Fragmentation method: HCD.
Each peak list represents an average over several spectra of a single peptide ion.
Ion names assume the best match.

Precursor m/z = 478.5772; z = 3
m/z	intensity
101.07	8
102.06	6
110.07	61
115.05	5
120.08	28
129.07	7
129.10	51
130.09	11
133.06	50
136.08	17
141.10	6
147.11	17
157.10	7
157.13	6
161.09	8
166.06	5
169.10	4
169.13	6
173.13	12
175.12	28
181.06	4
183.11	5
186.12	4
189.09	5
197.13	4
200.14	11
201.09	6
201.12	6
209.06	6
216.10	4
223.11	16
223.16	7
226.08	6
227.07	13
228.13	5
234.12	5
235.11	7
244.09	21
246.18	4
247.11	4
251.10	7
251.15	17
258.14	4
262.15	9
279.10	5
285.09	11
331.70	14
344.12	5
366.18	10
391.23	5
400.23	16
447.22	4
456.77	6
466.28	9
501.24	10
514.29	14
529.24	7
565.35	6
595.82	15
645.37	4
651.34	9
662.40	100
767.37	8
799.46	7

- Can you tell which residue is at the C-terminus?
  Arginine (R)

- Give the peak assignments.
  {"y1": 175.12, "y3": 466.28, "y4": 565.35, "y5": 662.40, "y5^2": 331.70, "y6": 799.46, "y6^2": 400.23, "y7^2": 456.77, "y8^2": 514.29, "y9^2": 595.82, "b2": 244.09, "y5-NH3": 645.37, "y10-NH3^2": 651.34, "b2-H2O": 226.08, "b2-NH3": 227.07, "a2": 216.10, "int PV-CO": 169.13, "int PV": 197.13, "int LH-CO": 223.16, "int YD-CO": 251.10, "int LH": 251.15, "int YD": 279.10, "int DLH": 366.18, "int VYK": 391.23, "int YDLH": 529.24, "immonium Q": 101.07, "immonium H": 110.07, "immonium Y": 136.08}

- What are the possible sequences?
  1. DQYDLHPVYKR | almost certain